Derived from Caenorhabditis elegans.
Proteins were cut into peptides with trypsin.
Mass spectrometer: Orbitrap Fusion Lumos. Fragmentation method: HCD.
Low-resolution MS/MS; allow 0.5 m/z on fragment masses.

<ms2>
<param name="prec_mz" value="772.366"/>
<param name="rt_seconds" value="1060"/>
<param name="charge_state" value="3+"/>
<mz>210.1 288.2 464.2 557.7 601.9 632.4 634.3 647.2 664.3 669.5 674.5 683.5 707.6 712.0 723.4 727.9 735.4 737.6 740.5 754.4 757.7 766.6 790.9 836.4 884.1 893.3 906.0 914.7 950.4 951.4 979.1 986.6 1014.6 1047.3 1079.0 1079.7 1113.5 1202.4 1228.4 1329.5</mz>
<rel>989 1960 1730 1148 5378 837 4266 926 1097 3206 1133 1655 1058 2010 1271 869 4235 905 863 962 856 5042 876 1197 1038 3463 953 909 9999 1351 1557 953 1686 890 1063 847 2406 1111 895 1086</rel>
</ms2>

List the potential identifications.
SAEAKEKIETDYGGTTGLC[Carbamidomethyl]ER (confident, 99%)

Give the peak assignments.
288.2 = b3, 464.2 = y3, 557.7 = y10++, 601.9 = b11++, 634.3 = y5, 674.5 = b12-H2O++, 683.5 = b12++, 712.0 = b13++, 735.4 = y6, 740.5 = b14++, 766.6 = prec-H2O+++, 790.9 = b15++, 836.4 = y7, 893.3 = y8, 906.0 = y16-H2O++, 950.4 = y9, 951.4 = y9 isotope, 979.1 = y17++, 986.6 = b9, 1014.6 = y18++, 1079.0 = y19++, 1113.5 = y10, 1202.4 = b11, 1228.4 = y11, 1329.5 = y12

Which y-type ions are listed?
y3, y5, y6, y7, y8, y9, y10, y11, y12, y17, y18 and y19.

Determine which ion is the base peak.
That peak, m/z 950.4, is y9: the last 9 residues (GGTTGLCER), charge 1+.